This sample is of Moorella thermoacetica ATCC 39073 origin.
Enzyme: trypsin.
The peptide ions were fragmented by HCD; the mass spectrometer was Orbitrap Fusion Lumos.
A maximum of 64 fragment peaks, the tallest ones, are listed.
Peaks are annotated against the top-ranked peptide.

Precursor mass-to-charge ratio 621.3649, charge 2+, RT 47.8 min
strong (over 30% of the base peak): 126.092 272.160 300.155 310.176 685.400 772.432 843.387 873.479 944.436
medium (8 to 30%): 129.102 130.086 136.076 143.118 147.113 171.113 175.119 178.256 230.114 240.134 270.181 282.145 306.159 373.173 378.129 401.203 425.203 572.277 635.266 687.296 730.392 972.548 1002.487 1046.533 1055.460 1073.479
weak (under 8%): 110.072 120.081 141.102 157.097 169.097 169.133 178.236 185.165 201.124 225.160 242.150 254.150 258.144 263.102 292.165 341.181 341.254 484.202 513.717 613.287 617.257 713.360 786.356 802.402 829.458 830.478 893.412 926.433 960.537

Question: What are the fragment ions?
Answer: y1 +R = 175.119 | y7 = 685.400 | y8 +S = 772.432 | y9 +T = 873.479 | y10 +V = 972.548 | b2 +VG = 157.097 | b3 +L = 270.181 | a2 = 129.102 | internal TGA = 230.114

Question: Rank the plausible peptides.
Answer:
  VGLVTSPTGAALR | 99%

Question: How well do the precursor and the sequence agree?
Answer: Compared with the calculated m/z (621.3642), the error amounts to +1.1 ppm.